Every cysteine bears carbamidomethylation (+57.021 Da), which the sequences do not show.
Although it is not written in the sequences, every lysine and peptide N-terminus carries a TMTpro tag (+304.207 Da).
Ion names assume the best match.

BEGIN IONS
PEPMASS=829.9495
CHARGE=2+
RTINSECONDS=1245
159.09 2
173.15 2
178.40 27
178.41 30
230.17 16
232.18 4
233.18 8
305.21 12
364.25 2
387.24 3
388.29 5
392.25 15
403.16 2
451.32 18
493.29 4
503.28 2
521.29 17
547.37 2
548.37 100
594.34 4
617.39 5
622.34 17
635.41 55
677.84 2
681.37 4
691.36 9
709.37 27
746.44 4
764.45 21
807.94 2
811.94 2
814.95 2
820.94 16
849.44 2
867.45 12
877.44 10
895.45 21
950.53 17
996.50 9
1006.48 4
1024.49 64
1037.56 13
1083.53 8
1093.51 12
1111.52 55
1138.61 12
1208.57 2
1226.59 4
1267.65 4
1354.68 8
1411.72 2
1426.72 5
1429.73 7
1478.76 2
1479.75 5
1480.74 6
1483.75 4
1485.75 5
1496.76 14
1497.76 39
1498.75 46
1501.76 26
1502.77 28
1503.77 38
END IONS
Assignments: 451.32 -> y1; 548.37 -> y2; 635.41 -> y3; 764.45 -> y4; 950.53 -> y5; 1037.56 -> y6; 1138.61 -> y7; 1267.65 -> y8; 392.25 -> b1; 521.29 -> b2; 622.34 -> b3; 709.37 -> b4; 895.45 -> b5; 1024.49 -> b6; 1111.52 -> b7; 1208.57 -> b8; 617.39 -> y3-H2O; 746.44 -> y4-H2O; 503.28 -> b2-H2O; 691.36 -> b4-H2O; 877.44 -> b5-H2O; 1006.48 -> b6-H2O; 1093.51 -> b7-H2O; 364.25 -> a1; 493.29 -> a2; 594.34 -> a3; 681.37 -> a4; 867.45 -> a5; 996.50 -> a6; 1083.53 -> a7; 820.94 -> parent-H2O++; 403.16 -> internal SWE; 159.09 -> immonium W; 305.21 -> whole tag
Possible identities: {"SETSWESPK": "99%"}
Mods: only the fixed ones; Monoisotopic mass: 1657.8808 Da; Precursor error: +2.2 ppm; Cleavages seen: 8 of 8; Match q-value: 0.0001; Protein match: Protein LYRIC (MTDH, Q86UE4); Position in protein: 562-570; Neutral mass: 1657.884 Da; Order not fixed by the main ion series: none

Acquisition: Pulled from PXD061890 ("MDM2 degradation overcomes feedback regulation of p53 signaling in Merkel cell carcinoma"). This one is from Homo sapiens. The proteins were cleaved with trypsin. Recorded with HCD fragmentation (instrument: Orbitrap Fusion Lumos).